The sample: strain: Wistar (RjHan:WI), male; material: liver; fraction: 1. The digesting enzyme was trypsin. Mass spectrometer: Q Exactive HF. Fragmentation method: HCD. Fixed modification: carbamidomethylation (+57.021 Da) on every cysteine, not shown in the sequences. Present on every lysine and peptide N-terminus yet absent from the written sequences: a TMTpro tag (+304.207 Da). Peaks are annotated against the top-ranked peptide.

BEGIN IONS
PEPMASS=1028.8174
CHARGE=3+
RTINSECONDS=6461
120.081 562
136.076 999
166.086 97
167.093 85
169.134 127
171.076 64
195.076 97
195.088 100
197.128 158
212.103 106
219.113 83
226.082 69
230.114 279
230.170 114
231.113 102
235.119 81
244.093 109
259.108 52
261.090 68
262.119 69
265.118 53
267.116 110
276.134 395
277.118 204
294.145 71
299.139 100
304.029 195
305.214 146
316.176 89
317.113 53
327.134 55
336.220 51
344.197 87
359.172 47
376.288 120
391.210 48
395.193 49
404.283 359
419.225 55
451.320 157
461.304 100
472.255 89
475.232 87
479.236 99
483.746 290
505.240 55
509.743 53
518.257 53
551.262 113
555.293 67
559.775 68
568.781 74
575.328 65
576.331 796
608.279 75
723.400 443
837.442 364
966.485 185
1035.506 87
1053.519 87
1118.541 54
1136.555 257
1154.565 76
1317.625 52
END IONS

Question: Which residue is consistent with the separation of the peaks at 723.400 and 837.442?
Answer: The peaks are 114.042 apart, matching asparagine (N) with residue mass 114.043.

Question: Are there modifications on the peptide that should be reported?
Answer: No.

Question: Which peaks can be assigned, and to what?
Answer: 120.081 immonium F, 136.076 immonium Y, 166.086 y1, 167.093 int GH-CO, 169.134 int PV-CO, 195.088 int GH, 197.128 int PV, 212.103 int QT-H2O, 226.082 int NE-H2O, 230.114 int QT, 235.119 int HP, 244.093 int NE, 261.090 int ME, 262.119 int FN, 265.118 int TY, 276.134 y2-H2O, 277.118 y2-NH3, 294.145 y2, 299.139 int YY-CO, 305.214 intact tag, 327.134 int YY, 344.197 int PVF, 376.288 a1, 391.210 int GHPV, 395.193 y3, 404.283 b1, 461.304 b2, 472.255 int PVFQ, 505.240 y4-H2O, 576.331 b3, 723.400 b4, 837.442 b5, 966.485 b6, 1035.506 b7-H2O, 1053.519 b7, 1136.555 b8-H2O, 1154.565 b8, 1317.625 b9

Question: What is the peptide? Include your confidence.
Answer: VGDFNESTYYMEGNLGHPVFQTQF
How sure: 99%
Alternative assignments: -

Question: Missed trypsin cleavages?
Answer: Zero missed sites.